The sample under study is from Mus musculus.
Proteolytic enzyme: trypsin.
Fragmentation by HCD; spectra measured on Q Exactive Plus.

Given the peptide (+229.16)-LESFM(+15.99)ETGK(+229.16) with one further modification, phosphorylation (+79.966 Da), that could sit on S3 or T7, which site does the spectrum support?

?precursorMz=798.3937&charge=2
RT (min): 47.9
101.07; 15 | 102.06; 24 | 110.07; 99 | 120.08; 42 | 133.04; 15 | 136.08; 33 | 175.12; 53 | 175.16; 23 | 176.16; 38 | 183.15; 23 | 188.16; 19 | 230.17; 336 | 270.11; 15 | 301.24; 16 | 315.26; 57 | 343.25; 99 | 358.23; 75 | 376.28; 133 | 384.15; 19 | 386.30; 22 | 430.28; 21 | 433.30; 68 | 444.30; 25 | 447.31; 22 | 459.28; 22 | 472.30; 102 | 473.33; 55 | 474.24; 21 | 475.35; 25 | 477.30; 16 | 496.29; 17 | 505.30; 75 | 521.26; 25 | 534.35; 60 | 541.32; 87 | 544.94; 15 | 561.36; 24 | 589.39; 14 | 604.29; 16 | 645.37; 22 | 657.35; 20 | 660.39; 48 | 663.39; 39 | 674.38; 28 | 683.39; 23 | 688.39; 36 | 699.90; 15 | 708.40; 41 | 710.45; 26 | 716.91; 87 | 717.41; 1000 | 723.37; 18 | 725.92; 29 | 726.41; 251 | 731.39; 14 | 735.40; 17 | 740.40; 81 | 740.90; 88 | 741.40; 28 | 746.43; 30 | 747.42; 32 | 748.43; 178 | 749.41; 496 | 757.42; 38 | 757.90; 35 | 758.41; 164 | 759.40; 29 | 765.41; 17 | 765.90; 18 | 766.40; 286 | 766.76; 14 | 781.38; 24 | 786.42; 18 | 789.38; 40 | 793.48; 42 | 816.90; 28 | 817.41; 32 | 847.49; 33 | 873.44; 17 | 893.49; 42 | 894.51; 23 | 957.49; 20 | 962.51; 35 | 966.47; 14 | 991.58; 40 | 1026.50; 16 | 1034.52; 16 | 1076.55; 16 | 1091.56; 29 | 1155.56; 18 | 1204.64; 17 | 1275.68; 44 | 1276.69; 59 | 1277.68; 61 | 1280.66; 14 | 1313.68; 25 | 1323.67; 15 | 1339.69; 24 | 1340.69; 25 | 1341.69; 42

The modified residue is S3: (+229.16)-LES(+79.97)FM(+15.99)ETGK(+229.16). y3 at 534.35, y4 at 663.39 and y6 at 957.49 can be explained by S3 but not by T7.

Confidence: near certain
Peak assignments: 376.28 y1 | 433.30 y2 | 534.35 y3 | 663.39 y4 | 957.49 y6 | 343.25 b1 | 472.30 b2 | 645.37 y4-18 | 746.43 y5-64 | 893.49 y6-64 | 1155.56 y8-98 | 541.32 b3-98 | 688.39 b4-98 | 315.26 a1 | 444.30 a2 | 749.41 precursor-98^2 | 766.40 precursor-64^2 | 789.38 precursor-18^2 | 102.06 immonium E | 120.08 immonium F | 230.17 whole tag